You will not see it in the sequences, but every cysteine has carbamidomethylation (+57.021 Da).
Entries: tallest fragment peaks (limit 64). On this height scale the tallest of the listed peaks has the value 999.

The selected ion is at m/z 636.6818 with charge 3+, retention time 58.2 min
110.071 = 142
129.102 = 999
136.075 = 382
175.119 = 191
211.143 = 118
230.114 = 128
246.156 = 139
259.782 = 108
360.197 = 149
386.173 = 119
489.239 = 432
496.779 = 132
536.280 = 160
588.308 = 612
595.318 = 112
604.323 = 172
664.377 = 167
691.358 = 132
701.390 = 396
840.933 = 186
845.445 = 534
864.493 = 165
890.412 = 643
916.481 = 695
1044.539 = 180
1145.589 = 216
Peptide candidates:
1) KVLGEHVTQAGSLVEANR (confidence 0.99)
Modifications: none
Calculated mass: 1907.0225 Da
Backbone bonds with an ion: 12 of 17
Protein match: Alanine--tRNA ligase (alaS, B9L7F6)
Residues: 570-587
Matched peaks:
Imm-H: 110.071
y1: 175.119
b2-NH3: 211.143
TQ internal: 230.114
y3: 360.197
y4: 489.239
b9^2: 496.779
y5: 588.308
b12-H2O^2: 595.318
b12^2: 604.323
b6: 664.377
y13^2: 691.358
y6: 701.390
y16^2: 840.933
y8: 845.445
b8: 864.493
y9: 916.481
y10: 1044.539
y11: 1145.589

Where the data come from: The analysed material came from Nautilia sp. PV-1. Conditions of this sample: strain: PV-1; material: cells; genome: NZ_CP026530. Protease: trypsin. The mass spectrometer used for acquisition was Q Exactive HF.